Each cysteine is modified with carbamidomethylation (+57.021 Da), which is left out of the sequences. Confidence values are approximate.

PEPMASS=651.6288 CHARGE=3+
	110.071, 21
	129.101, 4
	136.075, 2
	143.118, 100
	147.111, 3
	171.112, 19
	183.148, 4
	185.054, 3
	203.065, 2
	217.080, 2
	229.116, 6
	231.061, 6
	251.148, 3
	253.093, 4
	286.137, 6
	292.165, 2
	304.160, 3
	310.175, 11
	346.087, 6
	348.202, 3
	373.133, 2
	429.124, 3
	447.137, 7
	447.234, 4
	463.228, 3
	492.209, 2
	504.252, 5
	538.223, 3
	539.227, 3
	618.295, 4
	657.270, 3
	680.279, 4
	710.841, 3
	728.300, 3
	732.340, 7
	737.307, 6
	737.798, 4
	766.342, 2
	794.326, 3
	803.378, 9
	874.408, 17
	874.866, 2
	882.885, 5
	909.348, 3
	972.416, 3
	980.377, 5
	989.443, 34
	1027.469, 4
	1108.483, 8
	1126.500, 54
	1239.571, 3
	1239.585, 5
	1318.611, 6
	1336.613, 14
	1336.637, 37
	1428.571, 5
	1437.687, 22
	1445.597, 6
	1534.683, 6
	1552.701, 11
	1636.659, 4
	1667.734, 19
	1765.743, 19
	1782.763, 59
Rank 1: GLDDDTPLHDAANNGHYK (99%)
Mods: none | Formula: C82H121N25O31 | Monoisotopic mass: 1951.8660 Da | Precursor mass error: -0.7 ppm | Explained intensity: 84% | Bond coverage: 16 of 17 | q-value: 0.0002 | Observed mass: 1951.865 Da
Fragment annotation:
110.071	Imm-H
129.101	y1-H2O
136.075	Imm-Y
143.118	a2
147.111	y1
171.112	b2
203.065	internal DD-CO
217.080	internal DT
229.116	internal LD
231.061	internal DD
251.148	internal LH
253.093	internal HD
286.137	b3
292.165	y2-H2O
310.175	y2
346.087	internal DDD
348.202	internal PLH
447.137	internal DDDT
447.234	y3
463.228	internal PLHD
504.252	y4
618.295	y5
732.340	y6
803.378	y7
874.408	y8
882.885	y16-H2O++
972.416	y9-NH3
989.443	y9
1108.483	y10-H2O
1126.500	y10
1239.585	y11
1318.611	y12-H2O
1336.637	y12
1437.687	y13
1552.701	y14
1667.734	y15
1765.743	y16-NH3
1782.763	y16

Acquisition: Digested with trypsin. Instrument: Orbitrap Fusion Lumos.